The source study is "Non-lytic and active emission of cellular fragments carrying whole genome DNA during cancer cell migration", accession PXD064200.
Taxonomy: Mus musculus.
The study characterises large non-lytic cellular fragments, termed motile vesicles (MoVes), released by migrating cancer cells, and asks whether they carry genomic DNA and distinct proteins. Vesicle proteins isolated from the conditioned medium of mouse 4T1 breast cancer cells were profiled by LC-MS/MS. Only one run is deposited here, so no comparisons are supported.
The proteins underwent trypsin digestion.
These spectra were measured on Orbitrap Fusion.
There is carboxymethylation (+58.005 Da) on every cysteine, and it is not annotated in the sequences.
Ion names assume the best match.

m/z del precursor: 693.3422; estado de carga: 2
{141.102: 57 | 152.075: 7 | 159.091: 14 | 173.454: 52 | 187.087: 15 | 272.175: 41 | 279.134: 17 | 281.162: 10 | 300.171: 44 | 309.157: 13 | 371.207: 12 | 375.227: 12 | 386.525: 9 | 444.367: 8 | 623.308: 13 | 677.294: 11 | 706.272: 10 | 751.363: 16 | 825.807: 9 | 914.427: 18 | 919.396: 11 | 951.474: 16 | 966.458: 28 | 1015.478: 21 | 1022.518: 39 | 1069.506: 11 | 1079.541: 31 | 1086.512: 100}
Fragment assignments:
immonium W 159.091
a2 272.175
b2 300.171
b3 371.207
y3 375.227
y5 623.308
y6 751.363
y7 914.427
y8-CH4SO 951.474
y8 1015.478
y9-CH4SO 1022.518
y9 1086.512
Top candidate: IWATYQTM[Oxidation]LDK (0.99)
Modifications: oxidation on M8; Order not fixed by the main ion series: I1-W2, T7-M8, L9-K11